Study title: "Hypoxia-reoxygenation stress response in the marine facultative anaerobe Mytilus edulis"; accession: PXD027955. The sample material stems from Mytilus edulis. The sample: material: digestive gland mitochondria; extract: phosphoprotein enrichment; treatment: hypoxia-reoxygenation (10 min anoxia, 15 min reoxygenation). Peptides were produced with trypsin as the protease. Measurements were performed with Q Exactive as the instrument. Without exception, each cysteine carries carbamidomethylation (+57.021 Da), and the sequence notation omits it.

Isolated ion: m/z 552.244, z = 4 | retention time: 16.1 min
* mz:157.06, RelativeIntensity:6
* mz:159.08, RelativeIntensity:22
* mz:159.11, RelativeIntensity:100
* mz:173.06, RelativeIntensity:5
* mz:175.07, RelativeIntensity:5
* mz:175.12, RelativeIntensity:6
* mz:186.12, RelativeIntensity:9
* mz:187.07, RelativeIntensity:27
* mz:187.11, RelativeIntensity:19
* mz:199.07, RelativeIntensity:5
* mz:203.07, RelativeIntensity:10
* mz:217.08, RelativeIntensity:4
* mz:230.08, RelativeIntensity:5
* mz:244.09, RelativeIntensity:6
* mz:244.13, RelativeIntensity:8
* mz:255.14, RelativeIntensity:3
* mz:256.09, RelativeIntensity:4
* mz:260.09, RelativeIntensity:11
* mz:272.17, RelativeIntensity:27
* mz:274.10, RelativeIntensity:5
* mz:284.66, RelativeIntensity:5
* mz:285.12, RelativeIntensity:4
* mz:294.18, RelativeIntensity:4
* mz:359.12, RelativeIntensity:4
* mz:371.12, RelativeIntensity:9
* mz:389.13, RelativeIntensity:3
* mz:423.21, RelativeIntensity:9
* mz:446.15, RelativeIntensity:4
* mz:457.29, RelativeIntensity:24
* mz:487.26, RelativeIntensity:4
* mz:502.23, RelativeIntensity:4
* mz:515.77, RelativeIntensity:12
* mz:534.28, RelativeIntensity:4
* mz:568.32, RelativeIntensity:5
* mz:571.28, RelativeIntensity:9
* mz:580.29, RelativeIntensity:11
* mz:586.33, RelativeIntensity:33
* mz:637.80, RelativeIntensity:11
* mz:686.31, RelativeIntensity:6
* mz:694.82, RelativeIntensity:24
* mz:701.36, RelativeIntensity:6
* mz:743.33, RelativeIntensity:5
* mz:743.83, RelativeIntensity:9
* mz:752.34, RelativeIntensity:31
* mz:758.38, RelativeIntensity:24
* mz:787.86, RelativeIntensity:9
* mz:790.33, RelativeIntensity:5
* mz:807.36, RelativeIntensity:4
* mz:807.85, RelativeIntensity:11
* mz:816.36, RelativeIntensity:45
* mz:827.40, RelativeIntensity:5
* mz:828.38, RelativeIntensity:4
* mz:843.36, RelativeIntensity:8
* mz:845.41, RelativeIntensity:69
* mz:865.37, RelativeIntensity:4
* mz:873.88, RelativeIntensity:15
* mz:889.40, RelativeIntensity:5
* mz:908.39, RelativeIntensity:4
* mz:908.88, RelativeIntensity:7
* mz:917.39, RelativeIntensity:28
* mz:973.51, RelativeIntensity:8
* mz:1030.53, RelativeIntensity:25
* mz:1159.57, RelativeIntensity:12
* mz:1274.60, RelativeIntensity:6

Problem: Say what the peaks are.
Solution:
- 175.12: y1
- 272.17: y2
- 457.29: y4
- 586.33: y5
- 701.36: y6
- 758.38: y7
- 845.41: y8
- 423.21: y8++
- 973.51: y9
- 487.26: y9++
- 1030.53: y10
- 515.77: y10++
- 1159.57: y11
- 580.29: y11++
- 1274.60: y12
- 637.80: y12++
- 694.82: y13++
- 752.34: y14++
- 787.86: y15++
- 816.36: y16++
- 873.88: y17++
- 917.39: y18++
- 187.11: b2
- 244.13: b3
- 255.14: y2-NH3
- 568.32: y5-H2O
- 284.66: y5-H2O++
- 827.40: y8-H2O
- 828.38: y8-NH3
- 571.28: y11-H2O++
- 686.31: y13-NH3++
- 743.33: y14-H2O++
- 743.83: y14-NH3++
- 807.36: y16-H2O++
- 807.85: y16-NH3++
- 865.37: y17-NH3++
- 908.39: y18-H2O++
- 908.88: y18-NH3++
- 159.11: a2
- 159.08: internal GE-CO
- 173.06: internal DG
- 175.07: internal SD-CO
- 186.12: internal GK
- 187.07: internal GE
- 199.07: internal ES-H2O
- 203.07: internal SD
- 217.08: internal ES
- 230.08: internal DN
- 244.09: internal DGA
- 256.09: internal GES-H2O
- 260.09: internal SDG
- 274.10: internal GES
- 359.12: internal NDE
- 389.13: internal GESD

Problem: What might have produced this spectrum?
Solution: SVGESDGADNDEGKSGDEGKPR (prob. 99%)

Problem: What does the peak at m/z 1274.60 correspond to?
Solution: Assignment for m/z 1274.60: y12, i.e. the last 12 residues (DEGKSGDEGKPR), charge 1+.